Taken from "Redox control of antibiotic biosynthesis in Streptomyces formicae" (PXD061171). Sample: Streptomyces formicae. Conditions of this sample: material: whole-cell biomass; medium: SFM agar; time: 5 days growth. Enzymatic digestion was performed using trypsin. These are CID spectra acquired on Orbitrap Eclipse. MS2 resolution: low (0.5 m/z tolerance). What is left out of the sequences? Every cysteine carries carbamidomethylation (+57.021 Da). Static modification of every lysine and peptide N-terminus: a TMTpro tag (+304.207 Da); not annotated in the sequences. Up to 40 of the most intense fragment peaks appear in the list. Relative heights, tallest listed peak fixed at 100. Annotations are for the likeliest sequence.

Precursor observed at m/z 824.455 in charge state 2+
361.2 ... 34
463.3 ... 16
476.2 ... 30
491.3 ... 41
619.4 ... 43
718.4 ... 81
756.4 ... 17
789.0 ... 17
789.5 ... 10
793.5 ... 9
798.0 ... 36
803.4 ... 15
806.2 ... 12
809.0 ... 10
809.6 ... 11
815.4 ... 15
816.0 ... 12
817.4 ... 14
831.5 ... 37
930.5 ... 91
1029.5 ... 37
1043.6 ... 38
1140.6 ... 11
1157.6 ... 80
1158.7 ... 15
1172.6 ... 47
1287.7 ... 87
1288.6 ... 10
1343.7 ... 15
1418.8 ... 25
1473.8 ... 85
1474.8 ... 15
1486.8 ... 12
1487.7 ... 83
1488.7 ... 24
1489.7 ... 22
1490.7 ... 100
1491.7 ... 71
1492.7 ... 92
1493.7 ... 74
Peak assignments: 361.2 = y3, 476.2 = y4, 817.4 = y7, 930.5 = y8, 1029.5 = y9, 1157.6 = y10, 491.3 = b1, 619.4 = b2, 831.5 = b4, 1043.6 = b6, 1172.6 = b7, 1287.7 = b8, 1473.8 = b10, 1140.6 = y10-NH3, 463.3 = a1, 803.4 = a4, 718.4 = b3 or y6, 815.4 = precursor-H2O 2+, 1158.7 = y10 iso1, 1288.6 = b8 iso1, 1474.8 = b10 iso1
Top hit: WQVIVLEDADR [almost certain]
Chemical formula: C68[13C]7H119N17[15N]2O22
Intensity explained: 56%
Observed mass: 1646.895 Da
Residues whose order the peaks leave open: V5-L6, A9-D10